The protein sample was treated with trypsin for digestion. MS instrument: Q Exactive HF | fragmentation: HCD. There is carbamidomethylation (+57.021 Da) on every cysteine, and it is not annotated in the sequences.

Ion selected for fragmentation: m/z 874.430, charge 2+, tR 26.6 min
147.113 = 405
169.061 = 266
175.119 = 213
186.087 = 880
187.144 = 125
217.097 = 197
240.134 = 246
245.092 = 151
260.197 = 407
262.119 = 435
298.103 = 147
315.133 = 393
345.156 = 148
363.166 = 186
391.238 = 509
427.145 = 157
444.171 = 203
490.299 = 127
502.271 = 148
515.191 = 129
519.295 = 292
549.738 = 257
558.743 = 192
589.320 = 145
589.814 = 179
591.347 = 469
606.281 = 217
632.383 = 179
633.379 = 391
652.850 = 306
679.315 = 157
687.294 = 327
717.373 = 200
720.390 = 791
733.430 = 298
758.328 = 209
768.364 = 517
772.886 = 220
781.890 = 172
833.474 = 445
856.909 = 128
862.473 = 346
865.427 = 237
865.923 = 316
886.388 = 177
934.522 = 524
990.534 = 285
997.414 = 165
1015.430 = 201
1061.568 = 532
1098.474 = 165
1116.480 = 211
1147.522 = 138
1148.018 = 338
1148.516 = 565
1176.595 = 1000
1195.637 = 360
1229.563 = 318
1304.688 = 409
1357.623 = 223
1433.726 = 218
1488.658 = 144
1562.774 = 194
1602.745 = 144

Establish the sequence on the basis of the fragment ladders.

The precursor at m/z 874.430 with charge 2+ has a neutral mass of 1746.845 Da.

y series, reading in from the C-terminus, initial value water plus a proton (19.018):
y1 147.113: +128.095 = K
y2 260.197: +113.084 = L/I
y3 391.238: +131.041 = M
y4 519.295: +128.057 = Q
y5 632.383: +113.088 = L/I
y6 733.430: +101.047 = T
y7 862.473: +129.043 = E
y8 990.534: +128.061 = Q
y9 1061.568: +71.034 = A
y10 1176.595: +115.027 = D
y11 1304.688: +128.093 = K
y12 1433.726: +129.038 = E
y13 1562.774: +129.048 = E
Final y -> MH+: 185.08 = perhaps A + N, or G + Q (order unknown)

The b series goes from the N-terminus, and its starting value is a proton (1.007):
b2 186.087: +185.080 = perhaps A + N, or G + Q (order unknown)
b3 315.133: +129.046 = E
b4 444.171: +129.038 = E
b6 687.294: +243.123 = perhaps D + K, or R + S (order unknown)
b7 758.328: +71.034 = A
b8 886.388: +128.060 = Q
b9 1015.430: +129.042 = E
b10 1116.480: +101.050 = T
b11 1229.563: +113.083 = L/I
b12 1357.623: +128.060 = Q
b13 1488.658: +131.035 = M
(MH+ - H2O) less the final b ion: 241.18 = perhaps K + L/I (order unknown)

That gives [185.080 Da]EEKDAQETLQMLK; these steps do not settle the rest. Mass does not tell L from I, so L stands for either.

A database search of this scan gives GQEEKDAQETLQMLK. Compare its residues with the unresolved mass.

- GQ: calculated 185.080, observed 185.080
Whole peptide: calculated 1746.846 Da, measured 1746.845.

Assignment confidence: very high, 99%
Peak annotations:
ion	m/z
y(1)	147.113
b(2)-NH3	169.061
b(2)	186.087
y(2)	260.197
b(3)-NH3	298.103
b(3)	315.133
y(3)	391.238
b(4)-NH3	427.145
b(4)	444.171
y(4)-NH3	502.271
y(4)	519.295
b(10)-H2O²⁺	549.738
b(10)²⁺	558.743
b(11)-H2O²⁺	606.281
y(5)	632.383
y(11)²⁺	652.850
b(12)²⁺	679.315
b(6)	687.294
y(12)²⁺	717.373
y(6)	733.430
b(7)	758.328
y(13)-H2O²⁺	772.886
y(13)²⁺	781.890
y(7)	862.473
precursor-H2O²⁺	865.427
precursor-NH3²⁺	865.923
b(8)	886.388
y(8)	990.534
b(9)-H2O	997.414
b(9)	1015.430
y(9)	1061.568
b(10)-H2O	1098.474
b(10)	1116.480
y(10)	1176.595
b(11)	1229.563
y(11)	1304.688
b(12)	1357.623
y(12)	1433.726
b(13)	1488.658
y(13)	1562.774